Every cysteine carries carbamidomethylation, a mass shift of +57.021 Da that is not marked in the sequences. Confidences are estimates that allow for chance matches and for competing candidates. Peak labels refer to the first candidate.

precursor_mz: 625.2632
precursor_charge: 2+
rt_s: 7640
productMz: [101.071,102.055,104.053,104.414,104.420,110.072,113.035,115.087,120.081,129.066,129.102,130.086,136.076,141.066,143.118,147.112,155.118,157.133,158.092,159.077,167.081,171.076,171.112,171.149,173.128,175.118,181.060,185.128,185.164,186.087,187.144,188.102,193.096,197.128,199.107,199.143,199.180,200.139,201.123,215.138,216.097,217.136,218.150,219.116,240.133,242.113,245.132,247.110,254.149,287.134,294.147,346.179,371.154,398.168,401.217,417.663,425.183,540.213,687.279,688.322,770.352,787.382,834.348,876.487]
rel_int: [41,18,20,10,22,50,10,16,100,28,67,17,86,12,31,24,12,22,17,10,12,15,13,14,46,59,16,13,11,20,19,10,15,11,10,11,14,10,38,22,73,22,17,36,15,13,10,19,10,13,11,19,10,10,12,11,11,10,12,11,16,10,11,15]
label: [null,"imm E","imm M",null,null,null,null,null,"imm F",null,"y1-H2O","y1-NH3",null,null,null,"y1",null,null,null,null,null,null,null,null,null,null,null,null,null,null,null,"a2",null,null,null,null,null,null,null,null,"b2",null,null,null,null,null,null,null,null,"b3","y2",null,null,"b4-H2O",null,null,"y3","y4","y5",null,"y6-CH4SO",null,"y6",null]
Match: TNAEFFDMM[Oxidation]K
Confidence: 90%
Competing matches: TNAEFFDM[Oxidation]MK [5%]
Too few site-determining ions to place the modification firmly.
Chemical formula: C54H80N12O18S2
Calculated mass: 1248.5155 Da
Precursor error: -2.9 ppm
Share of listed intensity explained: 30%
Cleavages seen: 8 of 9
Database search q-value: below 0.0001
Species: Bordetella bronchiseptica
Neutral mass: 1248.512 Da
Residues whose order the peaks leave open: T1-N2

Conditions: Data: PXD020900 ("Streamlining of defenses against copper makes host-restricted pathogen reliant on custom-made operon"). Organism(s): Bordetella bronchiseptica. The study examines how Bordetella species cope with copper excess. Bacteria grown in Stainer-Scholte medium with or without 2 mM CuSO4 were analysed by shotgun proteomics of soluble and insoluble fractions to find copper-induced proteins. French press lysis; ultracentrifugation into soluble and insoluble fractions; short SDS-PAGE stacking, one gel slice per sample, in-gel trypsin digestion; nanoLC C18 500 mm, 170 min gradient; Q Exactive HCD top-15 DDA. Recorded for this sample: material: cells; medium: Stainer-Scholte medium. Proteolytic enzyme: trypsin. Measured on Q Exactive.